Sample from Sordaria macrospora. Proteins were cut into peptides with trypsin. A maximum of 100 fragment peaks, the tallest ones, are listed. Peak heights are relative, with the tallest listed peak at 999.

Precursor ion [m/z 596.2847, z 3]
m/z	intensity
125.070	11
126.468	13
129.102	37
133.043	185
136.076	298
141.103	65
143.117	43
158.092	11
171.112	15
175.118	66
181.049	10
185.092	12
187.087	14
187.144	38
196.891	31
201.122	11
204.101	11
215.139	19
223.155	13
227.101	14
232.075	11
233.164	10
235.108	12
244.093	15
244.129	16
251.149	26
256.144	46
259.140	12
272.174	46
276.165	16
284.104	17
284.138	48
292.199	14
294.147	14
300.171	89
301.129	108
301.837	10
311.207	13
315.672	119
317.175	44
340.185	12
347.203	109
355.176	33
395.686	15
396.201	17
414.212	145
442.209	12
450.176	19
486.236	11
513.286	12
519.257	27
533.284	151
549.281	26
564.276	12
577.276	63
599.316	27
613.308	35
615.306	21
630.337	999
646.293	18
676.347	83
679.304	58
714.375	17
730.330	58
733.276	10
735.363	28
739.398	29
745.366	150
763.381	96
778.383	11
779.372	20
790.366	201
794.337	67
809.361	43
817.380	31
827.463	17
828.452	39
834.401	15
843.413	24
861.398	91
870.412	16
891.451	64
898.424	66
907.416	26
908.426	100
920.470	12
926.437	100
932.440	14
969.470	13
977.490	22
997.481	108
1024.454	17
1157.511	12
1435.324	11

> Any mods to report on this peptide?
Yes, the following: carbamidomethylation on C9.

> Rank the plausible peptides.
* YHLYVSYAC[+57.0215]PWATR | 0.99

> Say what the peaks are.
y1 175.118 | y2 276.165 | y3 347.203 | y4 533.284 | y5 630.337 | y5^2+ 315.672 | y6 790.366 | y6^2+ 395.686 | y7 861.398 | y8 1024.454 | b2 301.129 | b3 414.212 | b4 577.276 | b5 676.347 | b6 763.381 | b7 926.437 | b8 997.481 | b9 1157.511 | y1-NH3 158.092 | y2-NH3 259.140 | y5-NH3 613.308 | b3-H2O 396.201 | b6-H2O 745.366 | b7-H2O 908.426 | a4 549.281 | int HL-CO 223.155 | int AC[+57.0215] 232.075 | int YA 235.108 | int HL 251.149 | int PW-CO 256.144 | int PW 284.138 | int PWA 355.176 | imm. C(cam) 133.043 | imm. Y 136.076

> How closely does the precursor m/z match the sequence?
The deviation from the calculated m/z of 596.2838 is +1.4 ppm.

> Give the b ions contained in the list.
b2, b3, b4, b5, b6, b7, b8 and b9.